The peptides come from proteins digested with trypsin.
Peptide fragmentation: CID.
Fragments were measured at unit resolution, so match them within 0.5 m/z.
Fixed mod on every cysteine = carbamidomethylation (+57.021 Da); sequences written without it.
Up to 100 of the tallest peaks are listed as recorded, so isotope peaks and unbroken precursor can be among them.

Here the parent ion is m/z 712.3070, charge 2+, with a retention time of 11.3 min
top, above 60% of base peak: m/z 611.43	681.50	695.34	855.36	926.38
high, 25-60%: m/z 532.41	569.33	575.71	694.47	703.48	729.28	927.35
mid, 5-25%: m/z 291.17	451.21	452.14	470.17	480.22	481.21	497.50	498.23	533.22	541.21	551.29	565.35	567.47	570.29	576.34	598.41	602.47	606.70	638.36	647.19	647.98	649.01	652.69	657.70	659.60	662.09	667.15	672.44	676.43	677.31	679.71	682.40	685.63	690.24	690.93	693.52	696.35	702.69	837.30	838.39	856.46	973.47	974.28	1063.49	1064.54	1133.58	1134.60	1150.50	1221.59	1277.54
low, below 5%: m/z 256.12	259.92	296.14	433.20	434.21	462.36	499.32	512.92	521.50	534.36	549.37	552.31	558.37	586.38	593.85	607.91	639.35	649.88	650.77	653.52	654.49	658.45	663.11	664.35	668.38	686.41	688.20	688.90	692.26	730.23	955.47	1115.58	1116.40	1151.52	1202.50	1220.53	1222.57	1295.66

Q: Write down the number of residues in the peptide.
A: Peptide length = 13 residues.

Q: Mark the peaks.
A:
291.17	y3+ +SGK
451.21	y4+ +C
598.41	y5+ +F
695.34	y6+ +P
855.36	y7+ +C
926.38	y8+ +A
1063.49	y9+ +H
532.41	y9++
1150.50	y10+ +S
575.71	y10++
1221.59	y11+ +A
611.43	y11++
662.09	y12++ +T
498.23	b5+
569.33	b6+ +A
729.28	b7+ +C
973.47	b9+ +PF
1133.58	b10+ +C
1220.53	b11+ +S
1277.54	b12+ +G
433.20	y4-H2O+
434.21	y4-NH3+
677.31	y6-H2O+
837.30	y7-H2O+
838.39	y7-NH3+
602.47	y11-H2O++
256.12	b3-H2O+
480.22	b5-H2O+
551.29	b6-H2O+
955.47	b9-H2O+
1202.50	b11-H2O+
470.17	a5+
703.48	prec-H2O++
452.14	y4+ isotope
499.32	b5+ isotope
552.31	b6-H2O+ isotope
570.29	b6+ isotope
696.35	y6+ isotope
730.23	b7+ isotope
856.46	y7+ isotope
927.35	y8+ isotope
974.28	b9+ isotope
1064.54	y9+ isotope
1134.60	b10+ isotope
1151.52	y10+ isotope
1222.57	y11+ isotope

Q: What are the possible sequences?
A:
1. TTASHACPFCSGK (99%)

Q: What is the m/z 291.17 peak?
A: Ion y3+ is the peak at m/z 291.17: the last 3 residues (SGK), charge 1+.

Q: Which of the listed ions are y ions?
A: y3, y4, y5, y6, y7, y8, y9, y10, y11 and y12.